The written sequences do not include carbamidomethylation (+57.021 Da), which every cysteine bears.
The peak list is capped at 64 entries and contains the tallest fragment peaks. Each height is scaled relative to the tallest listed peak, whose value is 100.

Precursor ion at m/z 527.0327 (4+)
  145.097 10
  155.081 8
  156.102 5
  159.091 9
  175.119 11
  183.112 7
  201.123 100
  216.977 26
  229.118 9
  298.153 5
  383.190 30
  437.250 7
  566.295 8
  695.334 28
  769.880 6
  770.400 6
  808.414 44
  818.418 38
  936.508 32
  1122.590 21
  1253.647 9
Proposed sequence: DLIKPGLDMWKIEEYVR (99%)
Elemental formula: C97H153N23O27S; Mass error: -0.5 ppm; Cleavages seen: 11 of 16; Source protein: Methionine aminopeptidase (map, A0AAX1K346); Protein positions: 29-45; Organism: Streptococcus mutans; Order taken from the database: D1-L2, I3-K4, G6-D8, Y15-V16
Ions assigned: {"155.081": "internal PG", "159.091": "imm. W", "175.119": "y1", "201.123": "a2", "229.118": "b2", "383.190": "internal PGLD", "437.250": "y3", "566.295": "y4", "695.334": "y5", "769.880": "y12 2+", "808.414": "y6", "818.418": "y13 2+", "936.508": "y7", "1122.590": "y8", "1253.647": "y9"}

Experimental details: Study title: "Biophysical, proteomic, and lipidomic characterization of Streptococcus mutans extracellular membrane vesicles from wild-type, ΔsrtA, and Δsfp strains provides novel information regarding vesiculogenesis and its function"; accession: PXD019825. Source organism: Streptococcus mutans serotype C. Experimental condition: material: cytoplasmic membrane; medium: Terleckyj defined medium; genotype: srtA deletion. Protein cleavage by trypsin. The peptides were measured on Q Exactive HF.